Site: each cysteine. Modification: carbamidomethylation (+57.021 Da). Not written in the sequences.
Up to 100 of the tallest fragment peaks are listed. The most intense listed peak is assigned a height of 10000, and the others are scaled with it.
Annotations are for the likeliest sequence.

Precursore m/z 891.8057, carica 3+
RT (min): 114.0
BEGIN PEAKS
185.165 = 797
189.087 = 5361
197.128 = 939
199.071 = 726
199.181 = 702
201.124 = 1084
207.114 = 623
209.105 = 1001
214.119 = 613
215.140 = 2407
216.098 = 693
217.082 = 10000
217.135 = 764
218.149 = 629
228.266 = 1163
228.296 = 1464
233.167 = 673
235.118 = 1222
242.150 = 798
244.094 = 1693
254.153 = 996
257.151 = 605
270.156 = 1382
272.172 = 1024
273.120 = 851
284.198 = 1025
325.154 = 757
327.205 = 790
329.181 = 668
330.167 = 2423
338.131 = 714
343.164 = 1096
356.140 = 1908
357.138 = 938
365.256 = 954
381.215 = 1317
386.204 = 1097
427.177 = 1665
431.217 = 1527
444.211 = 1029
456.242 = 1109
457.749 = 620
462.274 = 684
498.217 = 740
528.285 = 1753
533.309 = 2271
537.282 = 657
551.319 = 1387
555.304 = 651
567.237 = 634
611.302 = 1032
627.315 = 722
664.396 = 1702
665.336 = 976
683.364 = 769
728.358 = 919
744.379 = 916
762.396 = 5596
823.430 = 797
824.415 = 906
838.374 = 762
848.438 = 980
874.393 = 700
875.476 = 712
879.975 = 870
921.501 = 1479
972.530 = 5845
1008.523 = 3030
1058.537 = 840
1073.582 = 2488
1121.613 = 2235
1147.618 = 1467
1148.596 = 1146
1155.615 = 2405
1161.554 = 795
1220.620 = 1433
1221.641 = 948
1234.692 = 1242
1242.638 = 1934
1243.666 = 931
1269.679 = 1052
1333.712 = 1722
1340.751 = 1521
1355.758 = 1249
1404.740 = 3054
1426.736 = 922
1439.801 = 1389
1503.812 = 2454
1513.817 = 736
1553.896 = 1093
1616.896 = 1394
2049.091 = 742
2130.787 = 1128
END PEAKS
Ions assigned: {"218.149": "y2", "381.215": "y3", "528.285": "y4", "665.336": "y5", "762.396": "y6", "875.476": "y7", "972.530": "y8", "1073.582": "y9", "1220.620": "y10", "1333.712": "y11", "1404.740": "y12", "1503.812": "y13", "1616.896": "y14", "217.082": "b2", "330.167": "b3", "431.217": "b4", "1269.679": "b12", "201.124": "y2-NH3", "1439.801": "y13-CH4SO", "199.071": "b2-H2O", "189.087": "a2", "273.120": "internal TGN", "284.198": "internal IVA", "325.154": "internal ENV-H2O", "327.205": "internal NVI", "343.164": "internal ENV", "386.204": "internal LTGN"}
Candidates, best first:
1) SELTGNLENVIVALM[Oxidation]TPLPHFYAK: 0.99
Modifications: oxidation on M15 | Molecular formula: C122H193N29O36S | Theoretical neutral mass: 2672.3884 Da | Error: +2.6 ppm | Explained intensity: 44% | Cleavages seen: 16 of 23 | Measured neutral mass: 2672.395 Da

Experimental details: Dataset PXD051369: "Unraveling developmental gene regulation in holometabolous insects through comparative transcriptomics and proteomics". Organism(s): Bombyx mori. Recorded for this sample: material: whole animal; time: egg, freshly laid (white); stage: egg. Peptides were generated by digestion with trypsin. Measured on Orbitrap Exploris 480 (HCD).